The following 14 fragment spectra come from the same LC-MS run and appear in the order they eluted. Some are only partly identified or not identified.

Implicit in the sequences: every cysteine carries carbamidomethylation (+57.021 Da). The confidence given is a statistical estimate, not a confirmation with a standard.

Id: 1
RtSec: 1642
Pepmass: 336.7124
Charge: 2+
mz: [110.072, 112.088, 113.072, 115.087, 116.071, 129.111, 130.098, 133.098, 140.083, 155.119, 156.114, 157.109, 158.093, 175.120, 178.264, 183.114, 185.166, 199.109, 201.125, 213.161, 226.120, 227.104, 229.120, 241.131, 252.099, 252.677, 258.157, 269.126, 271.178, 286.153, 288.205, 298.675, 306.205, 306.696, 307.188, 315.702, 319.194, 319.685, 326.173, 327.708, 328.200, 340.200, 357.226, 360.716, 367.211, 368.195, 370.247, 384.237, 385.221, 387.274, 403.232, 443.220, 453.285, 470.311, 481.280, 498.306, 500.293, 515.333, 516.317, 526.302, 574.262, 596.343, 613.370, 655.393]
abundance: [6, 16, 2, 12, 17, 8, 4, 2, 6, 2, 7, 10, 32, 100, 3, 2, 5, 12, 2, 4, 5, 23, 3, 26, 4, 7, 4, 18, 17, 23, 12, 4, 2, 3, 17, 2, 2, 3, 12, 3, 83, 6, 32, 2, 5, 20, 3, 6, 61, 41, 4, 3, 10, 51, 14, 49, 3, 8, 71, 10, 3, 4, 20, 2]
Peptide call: none found

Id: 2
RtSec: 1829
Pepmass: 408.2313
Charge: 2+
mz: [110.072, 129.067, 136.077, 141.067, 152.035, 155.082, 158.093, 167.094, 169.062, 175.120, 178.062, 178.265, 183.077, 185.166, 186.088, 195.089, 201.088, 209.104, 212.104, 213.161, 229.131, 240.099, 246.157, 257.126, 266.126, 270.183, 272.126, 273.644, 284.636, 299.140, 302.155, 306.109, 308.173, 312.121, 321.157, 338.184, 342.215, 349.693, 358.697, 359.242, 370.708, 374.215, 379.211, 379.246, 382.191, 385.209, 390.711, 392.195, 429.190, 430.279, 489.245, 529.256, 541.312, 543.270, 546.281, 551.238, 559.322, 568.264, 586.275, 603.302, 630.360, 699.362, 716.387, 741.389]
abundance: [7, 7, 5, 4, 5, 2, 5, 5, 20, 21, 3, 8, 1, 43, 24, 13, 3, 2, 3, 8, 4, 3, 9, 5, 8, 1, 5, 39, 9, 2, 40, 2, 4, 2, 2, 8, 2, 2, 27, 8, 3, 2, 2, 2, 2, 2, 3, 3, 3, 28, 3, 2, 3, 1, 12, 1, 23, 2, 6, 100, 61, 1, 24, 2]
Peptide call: VLGHAYR (0.60)
Explained peaks: y1 (175.120), y2 (338.184), y4 (546.281), y4^2+ (273.644), y5 (603.302), y5^2+ (302.155), y6 (716.387), y6^2+ (358.697), b2 (213.161), b3 (270.183), y1-NH3 (158.093), y2-NH3 (321.157), y3-NH3 (392.195), y4-NH3 (529.256), y5-NH3 (586.275), y6-NH3 (699.362), a2 (185.166), GH-CO internal (167.094), GH internal (195.089), HA internal (209.104), GHA internal (266.126), LGH internal (308.173), LGHA internal (379.211), GHAY internal (429.190), H immonium (110.072), Y immonium (136.077)

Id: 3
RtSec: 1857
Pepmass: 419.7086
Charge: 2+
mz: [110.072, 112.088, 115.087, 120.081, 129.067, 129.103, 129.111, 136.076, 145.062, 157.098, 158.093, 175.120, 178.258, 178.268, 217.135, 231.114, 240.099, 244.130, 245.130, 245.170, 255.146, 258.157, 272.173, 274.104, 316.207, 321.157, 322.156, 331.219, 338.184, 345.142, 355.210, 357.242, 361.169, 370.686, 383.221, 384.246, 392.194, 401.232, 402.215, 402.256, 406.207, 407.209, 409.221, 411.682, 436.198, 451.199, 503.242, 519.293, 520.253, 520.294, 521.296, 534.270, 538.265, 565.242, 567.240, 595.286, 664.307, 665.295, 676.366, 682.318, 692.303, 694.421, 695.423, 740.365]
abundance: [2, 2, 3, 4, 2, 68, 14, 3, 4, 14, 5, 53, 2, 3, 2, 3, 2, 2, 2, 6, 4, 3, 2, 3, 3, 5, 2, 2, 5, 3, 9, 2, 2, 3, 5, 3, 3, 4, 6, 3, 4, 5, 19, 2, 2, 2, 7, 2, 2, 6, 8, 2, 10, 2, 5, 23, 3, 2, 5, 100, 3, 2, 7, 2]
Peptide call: GVSGEAYR (0.98)
Elemental formula: C35H55N11O13
Calculated mass: 837.3981 Da
Explained peaks: y1 (175.120), y2 (338.184), y3 (409.221), y4 (538.265), y5 (595.286), y6 (682.318), b2 (157.098), b3 (244.130), y1-NH3 (158.093), y2-NH3 (321.157), y3-NH3 (392.194), y4-H2O (520.253), y6-H2O (664.307), y6-NH3 (665.295), a2 (129.103), SG internal (145.062), SGE internal (274.104), SGEA internal (345.142), R-NH3 immonium (112.088), Y immonium (136.076)

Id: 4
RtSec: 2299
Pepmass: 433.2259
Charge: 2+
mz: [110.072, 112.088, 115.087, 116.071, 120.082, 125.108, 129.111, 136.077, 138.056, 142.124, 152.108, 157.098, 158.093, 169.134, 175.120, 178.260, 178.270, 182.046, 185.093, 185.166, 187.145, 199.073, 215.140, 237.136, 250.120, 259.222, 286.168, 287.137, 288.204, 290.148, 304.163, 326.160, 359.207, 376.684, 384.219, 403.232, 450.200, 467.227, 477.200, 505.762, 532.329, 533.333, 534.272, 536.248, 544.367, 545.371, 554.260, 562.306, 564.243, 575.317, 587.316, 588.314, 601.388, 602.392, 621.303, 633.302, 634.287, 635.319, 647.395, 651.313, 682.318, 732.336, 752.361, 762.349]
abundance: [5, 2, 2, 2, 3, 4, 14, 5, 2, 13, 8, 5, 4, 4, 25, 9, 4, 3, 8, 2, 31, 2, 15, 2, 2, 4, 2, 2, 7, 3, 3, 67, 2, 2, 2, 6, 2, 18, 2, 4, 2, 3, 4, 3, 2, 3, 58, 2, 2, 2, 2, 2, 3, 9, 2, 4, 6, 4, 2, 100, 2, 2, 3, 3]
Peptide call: LTPSYER (0.95)
Elemental formula: C38H60N10O13
Calculated mass: 864.4341 Da
Explained peaks: y1 (175.120), y2 (304.163), y3 (467.227), y4 (554.260), y5 (651.313), y5^2+ (326.160), y6 (752.361), y6^2+ (376.684), b2 (215.140), y1-NH3 (158.093), y2-NH3 (287.137), y3-NH3 (450.200), y4-H2O (536.248), y5-H2O (633.302), y5-NH3 (634.287), a2 (187.145), PS-CO internal (157.098), PS internal (185.093), PSYE internal (477.200), R-NH3 immonium (112.088), Y immonium (136.077)

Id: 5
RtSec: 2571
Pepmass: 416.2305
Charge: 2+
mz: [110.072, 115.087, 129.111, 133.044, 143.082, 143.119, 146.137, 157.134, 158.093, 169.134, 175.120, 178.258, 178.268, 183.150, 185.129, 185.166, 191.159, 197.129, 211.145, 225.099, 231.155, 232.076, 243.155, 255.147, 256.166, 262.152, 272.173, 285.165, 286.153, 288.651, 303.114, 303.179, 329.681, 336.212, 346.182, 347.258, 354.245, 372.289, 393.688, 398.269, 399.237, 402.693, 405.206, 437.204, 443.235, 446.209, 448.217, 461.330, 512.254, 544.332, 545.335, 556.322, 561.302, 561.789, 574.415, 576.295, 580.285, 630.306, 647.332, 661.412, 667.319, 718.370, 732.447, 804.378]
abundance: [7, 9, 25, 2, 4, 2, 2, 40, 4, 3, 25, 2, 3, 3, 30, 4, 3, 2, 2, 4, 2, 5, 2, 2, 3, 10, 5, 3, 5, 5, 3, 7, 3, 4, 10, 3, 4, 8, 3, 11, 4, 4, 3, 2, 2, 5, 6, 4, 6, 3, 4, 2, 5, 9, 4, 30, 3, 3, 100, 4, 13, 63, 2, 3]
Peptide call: LAACLQR (0.80)
Explained peaks: y1 (175.120), y2 (303.179), y4 (576.295), y4^2+ (288.651), y5 (647.332), y6 (718.370), b2 (185.129), b3 (256.166), y1-NH3 (158.093), y2-NH3 (286.153), y3-NH3 (399.237), y5-NH3 (630.306), a2 (157.134), AA-CO internal (115.087), AA internal (143.082), AC internal (232.076), AAC internal (303.114), C(cam) immonium (133.044)

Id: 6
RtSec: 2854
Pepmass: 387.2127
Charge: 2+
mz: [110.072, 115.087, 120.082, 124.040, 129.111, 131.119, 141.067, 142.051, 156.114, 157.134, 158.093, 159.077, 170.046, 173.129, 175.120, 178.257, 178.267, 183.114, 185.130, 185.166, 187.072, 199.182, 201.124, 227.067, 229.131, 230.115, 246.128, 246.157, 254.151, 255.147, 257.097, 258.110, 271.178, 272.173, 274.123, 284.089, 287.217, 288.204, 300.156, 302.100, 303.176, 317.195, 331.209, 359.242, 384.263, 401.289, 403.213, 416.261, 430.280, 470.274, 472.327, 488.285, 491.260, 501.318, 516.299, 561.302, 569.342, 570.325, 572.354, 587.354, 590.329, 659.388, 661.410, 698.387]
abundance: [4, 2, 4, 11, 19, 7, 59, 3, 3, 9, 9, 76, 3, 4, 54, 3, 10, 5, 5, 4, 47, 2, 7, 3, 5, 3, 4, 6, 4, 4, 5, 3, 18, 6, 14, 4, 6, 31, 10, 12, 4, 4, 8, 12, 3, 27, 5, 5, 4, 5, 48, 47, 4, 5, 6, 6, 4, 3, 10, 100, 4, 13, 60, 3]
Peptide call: GEDAILR (0.85)
Elemental formula: C32H56N10O12
Calculated mass: 772.4079 Da
Explained peaks: y1 (175.120), y2 (288.204), y3 (401.289), y4 (472.327), y5 (587.354), b2 (187.072), b3 (302.100), y1-NH3 (158.093), y2-NH3 (271.178), y3-NH3 (384.263), y5-H2O (569.342), y5-NH3 (570.325), y6-H2O (698.387), b3-H2O (284.089), a2 (159.077), AI-CO internal (157.134), AI internal (185.130), DAI internal (300.156)

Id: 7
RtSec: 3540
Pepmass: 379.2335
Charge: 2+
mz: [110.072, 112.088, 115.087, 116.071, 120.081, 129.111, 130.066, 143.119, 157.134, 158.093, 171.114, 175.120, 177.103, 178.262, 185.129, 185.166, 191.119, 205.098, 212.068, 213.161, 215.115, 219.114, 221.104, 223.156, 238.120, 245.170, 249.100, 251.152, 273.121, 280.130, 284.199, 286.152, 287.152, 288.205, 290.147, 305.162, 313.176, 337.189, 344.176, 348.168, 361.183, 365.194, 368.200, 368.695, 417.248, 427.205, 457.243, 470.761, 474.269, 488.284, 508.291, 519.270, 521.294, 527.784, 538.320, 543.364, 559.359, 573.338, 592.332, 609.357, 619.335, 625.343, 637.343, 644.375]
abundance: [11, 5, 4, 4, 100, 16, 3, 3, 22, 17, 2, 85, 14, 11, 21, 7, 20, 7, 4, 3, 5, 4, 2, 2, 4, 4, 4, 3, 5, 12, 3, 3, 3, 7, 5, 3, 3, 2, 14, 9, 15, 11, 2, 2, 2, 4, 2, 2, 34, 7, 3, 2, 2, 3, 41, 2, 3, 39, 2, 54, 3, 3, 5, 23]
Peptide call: LAVLADR (0.95)
Elemental formula: C33H60N10O10
Calculated mass: 756.4494 Da
Explained peaks: y1 (175.120), y2 (290.147), y3 (361.183), y4 (474.269), y5 (573.338), y6 (644.375), b2 (185.129), b3 (284.199), y1-NH3 (158.093), y2-NH3 (273.121), y4-NH3 (457.243), a2 (157.134), R-NH3 immonium (112.088)

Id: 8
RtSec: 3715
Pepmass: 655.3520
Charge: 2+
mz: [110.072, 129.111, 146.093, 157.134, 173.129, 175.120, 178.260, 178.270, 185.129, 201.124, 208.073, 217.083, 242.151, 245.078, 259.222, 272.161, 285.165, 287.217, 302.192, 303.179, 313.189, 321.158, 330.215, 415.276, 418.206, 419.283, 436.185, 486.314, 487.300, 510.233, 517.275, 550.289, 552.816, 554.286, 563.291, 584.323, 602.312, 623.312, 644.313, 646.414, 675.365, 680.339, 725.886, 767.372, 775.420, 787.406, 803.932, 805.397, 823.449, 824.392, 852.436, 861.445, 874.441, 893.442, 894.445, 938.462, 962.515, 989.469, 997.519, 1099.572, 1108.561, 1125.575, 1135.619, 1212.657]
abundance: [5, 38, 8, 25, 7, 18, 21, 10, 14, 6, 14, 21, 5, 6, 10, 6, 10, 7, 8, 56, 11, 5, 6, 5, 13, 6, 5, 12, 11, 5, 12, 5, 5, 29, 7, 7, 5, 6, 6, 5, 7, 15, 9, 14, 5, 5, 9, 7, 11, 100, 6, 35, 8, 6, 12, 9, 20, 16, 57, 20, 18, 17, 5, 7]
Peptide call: none found

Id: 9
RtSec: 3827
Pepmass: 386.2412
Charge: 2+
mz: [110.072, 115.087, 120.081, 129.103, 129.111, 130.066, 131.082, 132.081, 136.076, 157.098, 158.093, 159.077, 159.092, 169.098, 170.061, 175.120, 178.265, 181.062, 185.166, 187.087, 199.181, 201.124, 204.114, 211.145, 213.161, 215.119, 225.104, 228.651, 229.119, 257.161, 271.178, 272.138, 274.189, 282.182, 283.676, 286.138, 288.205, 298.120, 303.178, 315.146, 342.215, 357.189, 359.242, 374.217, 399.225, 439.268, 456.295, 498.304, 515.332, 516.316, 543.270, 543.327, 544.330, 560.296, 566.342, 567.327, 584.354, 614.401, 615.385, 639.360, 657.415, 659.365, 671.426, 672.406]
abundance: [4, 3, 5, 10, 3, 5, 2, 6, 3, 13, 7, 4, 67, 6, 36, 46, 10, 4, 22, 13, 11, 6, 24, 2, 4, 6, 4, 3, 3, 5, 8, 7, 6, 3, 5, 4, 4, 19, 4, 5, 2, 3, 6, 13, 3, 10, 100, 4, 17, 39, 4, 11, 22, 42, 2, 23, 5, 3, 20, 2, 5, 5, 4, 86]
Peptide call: VGVEIVR (0.80)
Explained peaks: y1 (175.120), y2 (274.189), y4 (516.316), y5 (615.385), y6 (672.406), b2 (157.098), y1-NH3 (158.093), y2-NH3 (257.161), y4-H2O (498.304), a2 (129.103), GVE internal (286.138), GVEI internal (399.225)

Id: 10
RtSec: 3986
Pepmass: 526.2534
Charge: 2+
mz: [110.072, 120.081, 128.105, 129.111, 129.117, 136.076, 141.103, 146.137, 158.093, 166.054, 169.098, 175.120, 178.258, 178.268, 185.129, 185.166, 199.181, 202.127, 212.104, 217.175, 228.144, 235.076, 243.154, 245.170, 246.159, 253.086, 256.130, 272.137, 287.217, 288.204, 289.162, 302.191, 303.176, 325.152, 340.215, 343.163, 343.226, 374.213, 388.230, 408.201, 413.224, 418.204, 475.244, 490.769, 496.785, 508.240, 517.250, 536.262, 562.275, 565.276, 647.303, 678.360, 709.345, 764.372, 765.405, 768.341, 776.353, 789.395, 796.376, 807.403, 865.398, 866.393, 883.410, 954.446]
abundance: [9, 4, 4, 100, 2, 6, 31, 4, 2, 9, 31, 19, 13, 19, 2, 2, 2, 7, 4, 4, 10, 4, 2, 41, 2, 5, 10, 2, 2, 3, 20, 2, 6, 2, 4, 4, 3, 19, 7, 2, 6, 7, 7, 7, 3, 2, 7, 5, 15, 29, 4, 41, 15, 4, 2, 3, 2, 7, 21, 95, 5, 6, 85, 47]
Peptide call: no reliable match

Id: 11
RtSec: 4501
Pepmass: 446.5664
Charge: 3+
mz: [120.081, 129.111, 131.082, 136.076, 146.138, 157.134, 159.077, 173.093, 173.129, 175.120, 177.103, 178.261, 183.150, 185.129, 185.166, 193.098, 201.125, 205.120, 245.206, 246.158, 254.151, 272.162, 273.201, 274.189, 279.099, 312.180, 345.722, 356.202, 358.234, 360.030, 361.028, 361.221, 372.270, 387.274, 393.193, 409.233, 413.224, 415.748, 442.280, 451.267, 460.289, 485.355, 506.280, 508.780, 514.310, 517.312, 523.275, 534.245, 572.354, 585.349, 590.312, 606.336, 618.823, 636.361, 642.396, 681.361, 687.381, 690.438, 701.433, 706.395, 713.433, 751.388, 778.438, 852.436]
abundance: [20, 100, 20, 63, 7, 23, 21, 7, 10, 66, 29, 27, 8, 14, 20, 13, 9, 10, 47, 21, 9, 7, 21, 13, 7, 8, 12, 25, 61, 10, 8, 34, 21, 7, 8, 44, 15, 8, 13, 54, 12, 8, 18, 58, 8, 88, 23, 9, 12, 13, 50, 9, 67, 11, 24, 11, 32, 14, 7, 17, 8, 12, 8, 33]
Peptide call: TGYDADIASLRR (0.99)
Elemental formula: C56H92N18O20
Calculated mass: 1336.6735 Da
Explained peaks: y1 (175.120), y6^2+ (358.234), y7^2+ (415.748), y8^2+ (451.267), y9^2+ (508.780), y10^2+ (590.312), y11^2+ (618.823), b2 (159.077), y4-NH3 (514.310), y5-NH3 (585.349), a2 (131.082), IAS-H2O internal (254.151), IAS internal (272.162), Y immonium (136.076)

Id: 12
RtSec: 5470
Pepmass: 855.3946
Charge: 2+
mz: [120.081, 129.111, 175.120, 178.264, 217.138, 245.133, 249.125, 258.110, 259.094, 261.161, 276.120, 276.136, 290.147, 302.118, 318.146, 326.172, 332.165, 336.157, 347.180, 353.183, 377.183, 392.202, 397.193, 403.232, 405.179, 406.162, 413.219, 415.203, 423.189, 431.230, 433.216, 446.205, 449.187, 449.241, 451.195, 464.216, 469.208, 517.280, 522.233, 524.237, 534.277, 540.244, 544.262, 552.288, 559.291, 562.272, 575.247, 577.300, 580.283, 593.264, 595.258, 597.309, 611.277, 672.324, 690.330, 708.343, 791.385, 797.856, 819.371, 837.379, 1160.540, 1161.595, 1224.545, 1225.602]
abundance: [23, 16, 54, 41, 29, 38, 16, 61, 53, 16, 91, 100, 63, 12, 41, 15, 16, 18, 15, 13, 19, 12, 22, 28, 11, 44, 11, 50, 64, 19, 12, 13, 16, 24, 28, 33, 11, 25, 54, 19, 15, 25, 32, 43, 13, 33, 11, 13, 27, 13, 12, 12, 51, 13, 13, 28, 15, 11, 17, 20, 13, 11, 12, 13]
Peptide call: MLNQNGATMQVM(+15.99)AER (0.25)
Explained peaks: y1 (175.120), y4 (522.233), b2 (245.133), a2 (217.138)

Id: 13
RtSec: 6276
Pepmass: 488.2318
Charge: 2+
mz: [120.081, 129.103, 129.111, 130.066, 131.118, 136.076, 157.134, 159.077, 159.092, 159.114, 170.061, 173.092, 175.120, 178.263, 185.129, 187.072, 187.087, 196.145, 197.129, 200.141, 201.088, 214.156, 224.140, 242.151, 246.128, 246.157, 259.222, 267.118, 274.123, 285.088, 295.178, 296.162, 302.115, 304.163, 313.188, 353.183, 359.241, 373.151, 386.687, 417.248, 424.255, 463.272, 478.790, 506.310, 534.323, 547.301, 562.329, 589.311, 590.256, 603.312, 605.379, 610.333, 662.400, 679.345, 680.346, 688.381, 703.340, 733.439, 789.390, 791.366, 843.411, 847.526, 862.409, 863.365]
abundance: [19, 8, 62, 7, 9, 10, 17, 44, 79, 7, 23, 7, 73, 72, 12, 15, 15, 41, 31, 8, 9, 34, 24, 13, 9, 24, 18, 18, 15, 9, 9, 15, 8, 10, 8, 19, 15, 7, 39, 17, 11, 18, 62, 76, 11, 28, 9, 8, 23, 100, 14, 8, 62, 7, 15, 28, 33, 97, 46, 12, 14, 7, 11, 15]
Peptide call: DAWDALER (0.60)
Explained peaks: y1 (175.120), y2 (304.163), y3 (417.248), y5 (603.312), y6 (789.390), b2 (187.072), b3 (373.151), y6-NH3^2+ (386.687), a2 (159.077), W immonium (159.092)
Probable co-eluting peptide: QLAGVFLAR, charge 2, m/z 487.79; its peaks: b2 (242.151), y2 (246.157), b3 (313.188), y3 (359.241), y4 (506.310), y5 (605.379), y6 (662.400), y7 (733.439)

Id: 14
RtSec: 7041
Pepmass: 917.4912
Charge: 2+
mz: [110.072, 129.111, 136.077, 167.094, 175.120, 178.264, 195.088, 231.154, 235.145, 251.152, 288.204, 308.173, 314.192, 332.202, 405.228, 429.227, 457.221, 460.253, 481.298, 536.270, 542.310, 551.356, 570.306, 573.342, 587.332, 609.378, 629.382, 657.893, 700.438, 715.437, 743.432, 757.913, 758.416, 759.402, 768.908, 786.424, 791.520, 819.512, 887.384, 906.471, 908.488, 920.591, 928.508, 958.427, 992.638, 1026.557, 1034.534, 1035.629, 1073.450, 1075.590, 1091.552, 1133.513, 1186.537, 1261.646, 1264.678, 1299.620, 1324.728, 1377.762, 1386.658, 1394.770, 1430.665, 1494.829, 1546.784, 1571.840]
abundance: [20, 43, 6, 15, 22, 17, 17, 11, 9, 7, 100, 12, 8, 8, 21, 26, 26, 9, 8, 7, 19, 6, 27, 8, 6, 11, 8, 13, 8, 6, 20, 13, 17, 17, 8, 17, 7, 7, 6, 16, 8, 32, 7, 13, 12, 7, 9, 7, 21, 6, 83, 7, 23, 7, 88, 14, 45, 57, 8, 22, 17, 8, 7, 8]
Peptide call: none found

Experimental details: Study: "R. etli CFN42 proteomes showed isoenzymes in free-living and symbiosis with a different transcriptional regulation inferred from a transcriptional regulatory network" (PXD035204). Taxonomy: Rhizobium etli CFN 42. Cells lysed in urea/CHAPS, reduced, alkylated with IAA, ethanol-precipitated, lysines chemically acetylated, trypsin-digested, SDC removed; nano-LC-MS/MS on Orbitrap, MaxQuant label-free identification. Recorded for this sample: strain: CFN42; material: bacteroids from root nodules; setting: symbiosis with Phaseolus vulgaris; time: 18 days post-inoculation. Cleaved with trypsin. Spectra were recorded on LTQ using HCD fragmentation.